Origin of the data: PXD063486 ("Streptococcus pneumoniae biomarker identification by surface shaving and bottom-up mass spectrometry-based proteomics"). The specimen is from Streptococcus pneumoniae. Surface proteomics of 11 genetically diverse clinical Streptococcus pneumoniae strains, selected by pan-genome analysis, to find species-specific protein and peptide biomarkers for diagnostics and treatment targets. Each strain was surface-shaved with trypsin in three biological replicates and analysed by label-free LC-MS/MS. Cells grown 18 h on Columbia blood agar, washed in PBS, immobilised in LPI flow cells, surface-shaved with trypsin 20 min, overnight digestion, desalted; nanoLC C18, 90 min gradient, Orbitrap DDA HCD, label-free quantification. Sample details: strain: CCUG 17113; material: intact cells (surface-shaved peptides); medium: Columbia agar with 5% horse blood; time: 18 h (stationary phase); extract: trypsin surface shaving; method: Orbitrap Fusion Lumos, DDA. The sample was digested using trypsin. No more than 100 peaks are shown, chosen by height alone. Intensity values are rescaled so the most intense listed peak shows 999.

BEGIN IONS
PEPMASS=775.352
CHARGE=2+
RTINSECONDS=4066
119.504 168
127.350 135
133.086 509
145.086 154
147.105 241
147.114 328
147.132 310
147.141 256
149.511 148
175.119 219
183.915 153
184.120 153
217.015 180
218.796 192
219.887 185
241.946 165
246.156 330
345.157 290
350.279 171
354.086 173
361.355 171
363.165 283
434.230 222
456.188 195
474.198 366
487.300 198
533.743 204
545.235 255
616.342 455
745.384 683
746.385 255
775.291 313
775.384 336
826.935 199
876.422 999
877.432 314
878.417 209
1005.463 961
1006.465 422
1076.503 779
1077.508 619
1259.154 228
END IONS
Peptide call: (pyro)-QFSQAEMEELQAR
Match confidence: very high
Chemical formula: C65H100N18O24S; Share of listed intensity explained: 58%; Backbone bonds with an ion: 8 of 12; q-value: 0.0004; Protein: Cell division protein DivIVA (divIVA, Q8CWP9); Species: Streptococcus pneumoniae; Order taken from the database: Q1-Q4, L10-Q11
Peak labels:
ion	m/z
y1	175.12
y2	246.16
internal FSQ-H2O	345.16
internal FSQ	363.17
b4-H2O	456.19
b4	474.20
y4	487.30
b5	545.24
y5	616.34
y6	745.38
y6 iso1	746.39
y7	876.42
y7 iso1	877.43
y8	1005.46
y8 iso1	1006.47
y9	1076.50
y9 iso1	1077.51